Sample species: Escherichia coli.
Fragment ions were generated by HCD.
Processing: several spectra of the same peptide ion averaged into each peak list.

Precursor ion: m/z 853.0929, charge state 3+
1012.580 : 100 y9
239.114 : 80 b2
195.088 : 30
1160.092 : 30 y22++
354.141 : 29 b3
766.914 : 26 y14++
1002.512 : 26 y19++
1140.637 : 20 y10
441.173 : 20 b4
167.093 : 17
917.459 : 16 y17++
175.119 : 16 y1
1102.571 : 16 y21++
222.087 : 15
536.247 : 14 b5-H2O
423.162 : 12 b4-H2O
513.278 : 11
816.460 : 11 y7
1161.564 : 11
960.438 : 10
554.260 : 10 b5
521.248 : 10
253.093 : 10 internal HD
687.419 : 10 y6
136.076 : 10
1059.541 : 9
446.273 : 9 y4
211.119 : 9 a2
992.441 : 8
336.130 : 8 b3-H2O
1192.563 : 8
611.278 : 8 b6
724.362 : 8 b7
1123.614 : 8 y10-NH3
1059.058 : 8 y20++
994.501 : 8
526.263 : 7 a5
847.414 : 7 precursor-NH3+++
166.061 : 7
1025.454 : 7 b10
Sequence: THDSIGLGEDGPTHQPVEQIASLR
Reliability: 99%
Calculated monoisotopic mass: 2556.2568 Da; Bonds covered: 13 of 23; Order not shown by the fragments: T1-H2, G8-D10, G11-H14, P16-V17, Q19-I20, A21-L23